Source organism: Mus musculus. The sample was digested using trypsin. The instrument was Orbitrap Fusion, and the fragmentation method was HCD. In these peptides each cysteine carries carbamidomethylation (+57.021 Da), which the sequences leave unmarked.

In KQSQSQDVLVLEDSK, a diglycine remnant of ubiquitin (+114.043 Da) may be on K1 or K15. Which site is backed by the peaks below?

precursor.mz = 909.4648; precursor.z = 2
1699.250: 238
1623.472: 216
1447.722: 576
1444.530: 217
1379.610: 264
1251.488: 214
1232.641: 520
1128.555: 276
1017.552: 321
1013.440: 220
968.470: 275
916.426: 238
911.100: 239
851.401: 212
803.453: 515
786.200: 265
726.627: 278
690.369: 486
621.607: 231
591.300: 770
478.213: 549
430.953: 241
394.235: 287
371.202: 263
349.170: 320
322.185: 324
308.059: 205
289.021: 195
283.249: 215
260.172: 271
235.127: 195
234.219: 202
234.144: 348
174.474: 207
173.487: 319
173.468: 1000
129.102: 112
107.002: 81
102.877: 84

Site assignment: K1 (K(gg)QSQSQDVLVLEDSK). Fits K1, not K15: y4 at 478.213, y5 at 591.300 and y13 at 1447.722.

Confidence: confident
Ions assigned:
234.144  y2
349.170  y3
478.213  y4
591.300  y5
690.369  y6
803.453  y7
1017.552  y9
1232.641  y11
1447.722  y13
371.202  b2
916.426  b7
1128.555  b9
129.102  y1-H2O